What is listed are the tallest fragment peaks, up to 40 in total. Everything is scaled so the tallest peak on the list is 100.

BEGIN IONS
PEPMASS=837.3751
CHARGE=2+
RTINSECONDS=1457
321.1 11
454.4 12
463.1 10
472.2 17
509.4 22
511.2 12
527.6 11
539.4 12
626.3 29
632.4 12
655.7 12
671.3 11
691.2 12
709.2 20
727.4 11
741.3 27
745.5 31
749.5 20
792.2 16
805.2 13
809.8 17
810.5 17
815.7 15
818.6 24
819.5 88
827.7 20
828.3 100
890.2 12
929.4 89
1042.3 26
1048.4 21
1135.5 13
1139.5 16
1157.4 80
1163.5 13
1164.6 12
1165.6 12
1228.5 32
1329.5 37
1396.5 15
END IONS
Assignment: SASVTADLTSDSNM[Oxidation]MK
Conf.: about even
Next best: SASVTADLTSDSNMM[Oxidation]K, about even
Source protein: Capsid protein (CLNEO_07230, A0A136WGA8) | Species: Anaerotignum neopropionicum | Measured neutral mass: 1672.736 Da
Fragment ions for the leading candidate:
539.4 → y4
626.3 → y5
741.3 → y6
929.4 → y8
1042.3 → y9
1157.4 → y10
1228.5 → y11
1329.5 → y12
632.4 → b7
745.5 → b8
1048.4 → b11
1135.5 → b12
1396.5 → b14
1139.5 → y10-H2O
749.5 → y14-H2O^2
727.4 → b8-H2O

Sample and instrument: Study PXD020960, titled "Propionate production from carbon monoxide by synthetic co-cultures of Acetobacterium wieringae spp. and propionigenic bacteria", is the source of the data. Organisms in this study: Acetobacterium wieringae and Anaerotignum neopropionicum DSM 3847. The study asks how a synthetic co-culture of the carboxydotrophic acetogen Acetobacterium wieringae strain JM and the propionigenic Anaerotignum neopropionicum converts carbon monoxide into propionate. Co-cultures grown on CO with acetate were sampled for proteomics at the acetogenic phase (day 4) and at later propionigenic phases (days 11 and 15); gel lanes were cut into slices and measured separately. Sample details: strain: Acetobacterium wieringae strain JM + Anaerotignum neopropionicum DSM 3847; material: cell pellet; treatment: carbon monoxide with 20 mM acetate; medium: basal medium with 1 mM formate, 0.1 g/L yeast extract, 20 mM acetate, CO/N2/CO2 (50:30:20) headspace; time: day 15; extract: SDS lysate, in-gel trypsin digest; fraction: gel slice 3. Proteins were subjected to digestion with trypsin. The measurements used LTQ Orbitrap as the mass spectrometer and CID for fragmentation. Fragments were measured at unit resolution, so match them within 0.5 m/z.